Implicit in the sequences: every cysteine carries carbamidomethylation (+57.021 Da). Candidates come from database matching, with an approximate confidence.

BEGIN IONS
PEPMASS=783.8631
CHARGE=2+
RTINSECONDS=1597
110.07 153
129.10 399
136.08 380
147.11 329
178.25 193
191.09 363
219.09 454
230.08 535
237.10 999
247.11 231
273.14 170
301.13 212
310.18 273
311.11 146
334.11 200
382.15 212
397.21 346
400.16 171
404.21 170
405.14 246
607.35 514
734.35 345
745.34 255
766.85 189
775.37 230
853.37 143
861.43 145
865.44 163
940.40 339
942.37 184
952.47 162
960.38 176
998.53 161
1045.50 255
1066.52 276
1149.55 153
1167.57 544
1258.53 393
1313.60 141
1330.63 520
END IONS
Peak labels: 147.11: y(1) +K | 310.18: y(2) +Y | 397.21: y(3) +S | 607.35: y(5) +PL | 865.44: y(8) +GSN | 952.47: y(9) +S | 1066.52: y(10) +N | 1167.57: y(11) +T | 1330.63: y(12) +Y | 734.35: y(13)++ +H | 237.10: b(2) +(ac)-GH | 400.16: b(3) +Y | 960.38: b(9) | 129.10: y(1)-H2O | 1149.55: y(11)-H2O | 1313.60: y(12)-NH3 | 219.09: b(2)-H2O | 382.15: b(3)-H2O | 942.37: b(9)-H2O | 273.14: internal HY-CO | 301.13: internal HY | 110.07: Imm-H | 136.08: Imm-Y
Possible identities: {"(ac)-GHYTNSGSNPLSYK": "75%", "something else": "25%"}
Measured neutral mass: 1565.712 Da

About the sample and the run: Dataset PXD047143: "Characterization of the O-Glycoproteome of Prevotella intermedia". Sample from Prevotella intermedia ATCC 25611 = DSM 20706. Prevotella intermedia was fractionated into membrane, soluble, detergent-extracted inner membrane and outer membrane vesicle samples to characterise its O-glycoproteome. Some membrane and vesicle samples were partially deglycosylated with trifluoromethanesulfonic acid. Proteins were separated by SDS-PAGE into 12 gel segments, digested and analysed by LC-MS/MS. Experimental condition: strain: ATCC 25611. The peptides come from proteins digested with trypsin. Analysis was carried out on Orbitrap Fusion Lumos.